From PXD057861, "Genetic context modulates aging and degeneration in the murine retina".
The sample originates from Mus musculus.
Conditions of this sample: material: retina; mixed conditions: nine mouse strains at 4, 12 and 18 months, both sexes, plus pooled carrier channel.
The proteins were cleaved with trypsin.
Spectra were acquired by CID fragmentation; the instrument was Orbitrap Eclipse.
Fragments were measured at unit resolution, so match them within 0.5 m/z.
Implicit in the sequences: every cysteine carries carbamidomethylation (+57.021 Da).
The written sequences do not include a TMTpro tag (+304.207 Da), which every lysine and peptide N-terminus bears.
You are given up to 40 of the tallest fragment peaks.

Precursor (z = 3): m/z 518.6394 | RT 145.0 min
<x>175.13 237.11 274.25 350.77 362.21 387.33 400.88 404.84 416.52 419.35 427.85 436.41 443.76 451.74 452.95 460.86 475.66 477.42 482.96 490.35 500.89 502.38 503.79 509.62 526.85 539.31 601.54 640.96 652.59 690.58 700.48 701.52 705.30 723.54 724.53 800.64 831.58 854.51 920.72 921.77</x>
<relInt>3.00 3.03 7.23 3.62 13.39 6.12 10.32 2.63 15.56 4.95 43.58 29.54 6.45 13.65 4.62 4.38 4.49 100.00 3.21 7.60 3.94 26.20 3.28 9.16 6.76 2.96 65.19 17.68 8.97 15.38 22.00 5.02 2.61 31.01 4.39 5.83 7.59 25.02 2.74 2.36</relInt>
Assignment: SFLAMVVDIVR (prob. 99%)
Mods: only the fixed ones
Molecular formula: C65[13C]7H121N15[15N]2O18S
Error: -0.5 ppm
Matched intensity: 80%
Cleavages seen: 9 of 10
Protein's organism: Mus musculus
Observed mass: 1552.896 Da
Order not shown by the fragments: S1-F2
Explained peaks:
477.42,b6++
601.54,y5
427.85,b5++
723.54,b4
502.38,y4
854.51,b5
700.48,y6
640.96,b9++
416.52,y7++
690.58,b10++
451.74,y8++
362.21,b4++
652.59,b3
831.58,y7
274.25,y2
526.85,b7++
387.33,y3
701.52,y6 isotope
724.53,b4 isotope
350.77,y6++
175.13,y1
539.31,b2